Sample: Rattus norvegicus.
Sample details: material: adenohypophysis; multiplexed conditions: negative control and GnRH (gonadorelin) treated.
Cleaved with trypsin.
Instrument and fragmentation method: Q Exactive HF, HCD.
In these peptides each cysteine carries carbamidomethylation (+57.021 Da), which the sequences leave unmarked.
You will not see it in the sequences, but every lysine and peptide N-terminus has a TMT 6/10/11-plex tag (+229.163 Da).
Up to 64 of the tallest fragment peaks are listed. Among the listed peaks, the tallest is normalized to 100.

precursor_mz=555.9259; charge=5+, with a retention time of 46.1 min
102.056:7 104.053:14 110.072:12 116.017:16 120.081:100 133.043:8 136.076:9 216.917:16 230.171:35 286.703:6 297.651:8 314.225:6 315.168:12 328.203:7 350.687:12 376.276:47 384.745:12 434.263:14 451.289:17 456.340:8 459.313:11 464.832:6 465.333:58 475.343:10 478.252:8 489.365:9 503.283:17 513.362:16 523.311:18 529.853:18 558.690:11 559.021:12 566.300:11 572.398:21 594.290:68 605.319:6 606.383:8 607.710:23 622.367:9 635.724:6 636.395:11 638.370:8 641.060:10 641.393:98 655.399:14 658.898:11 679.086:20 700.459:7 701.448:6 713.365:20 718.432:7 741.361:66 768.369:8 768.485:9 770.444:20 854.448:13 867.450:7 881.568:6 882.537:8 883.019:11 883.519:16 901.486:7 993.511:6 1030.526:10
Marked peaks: y1 +K (376.276); y4 2+ +PVK (465.333); y5 2+ +E (529.853); y7 2+ +EE (658.898); y8 3+ +K (558.690); y9 3+ +F (607.710); y10 3+ +T (641.393); y11 3+ +I (679.086); b2 +GF (434.263); b3 +C (594.290); b4 +F (741.361); b5 +I (854.448); a3 (566.300); a4 (713.365); int(TFK) (606.383); imm(E) (102.056); imm(F) (120.081); imm(C(cam)) (133.043); intact tag (230.171); y8 3+ isotope (559.021)
Rank 1: GFCFITFKEEEPVKK - 98%
Modified residues: only the fixed ones
Formula: C119[13C]16H211N23[15N]4O32S
Mass error: +2.8 ppm
Intensity explained: 58%
Neutral mass: 2774.593 Da
Order taken from the database: G1-F2, P12-K14